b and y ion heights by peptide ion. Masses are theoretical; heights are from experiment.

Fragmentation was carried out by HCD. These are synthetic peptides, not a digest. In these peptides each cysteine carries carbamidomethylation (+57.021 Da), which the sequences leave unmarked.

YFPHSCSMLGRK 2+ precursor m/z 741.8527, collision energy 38
147.113 (21) (y1)
538.260 (69) (y9++)
586.787 (45) (y10++)
691.392 (16) (y6)
851.423 (42) (y7)
938.455 (100) (y8)
1075.514 (20) (y9)
1172.566 (50) (y10)

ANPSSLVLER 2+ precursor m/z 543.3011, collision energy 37
175.119 (32) (y1)
186.087 (26) (b2)
283.140 (1) (b3)
304.162 (9) (y2)
417.246 (29) (y3)
450.761 (23) (y8++)
507.783 (1) (y9++)
516.314 (45) (y4)
629.398 (27) (y5)
716.430 (73) (y6)
803.462 (100) (y7)
900.515 (95) (y8)

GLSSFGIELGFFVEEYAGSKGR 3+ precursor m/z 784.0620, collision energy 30
171.113 (17) (b2)
175.119 (13) (y1)
232.140 (21) (y2)
258.145 (100) (b3)
345.177 (21) (b4)
492.245 (25) (b5)
498.741 (6) (y9++)
504.289 (42) (y5)
548.275 (8) (y10++)
575.326 (37) (y6)
621.809 (14) (y11++)
695.344 (19) (y12++)
723.854 (65) (y13++)
738.389 (47) (y7)
780.396 (65) (y14++)
791.393 (9) (b8)
844.918 (27) (y15++)
867.432 (43) (y8)
961.499 (10) (b10)
996.474 (85) (y9)
1095.543 (58) (y10)
1242.611 (50) (y11)
1389.680 (13) (y12)
1446.701 (44) (y13)
1559.785 (11) (y14)

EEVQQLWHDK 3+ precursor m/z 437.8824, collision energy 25
147.113 (50) (y1)
200.103 (8) (y3++)
259.092 (16) (b2)
262.140 (30) (y2)
293.143 (19) (y4++)
349.685 (44) (y5++)
399.199 (47) (y3)
413.714 (41) (y6++)
477.743 (54) (y7++)
527.277 (100) (y8++)
585.278 (63) (y4)
698.362 (52) (y5)
826.421 (39) (y6)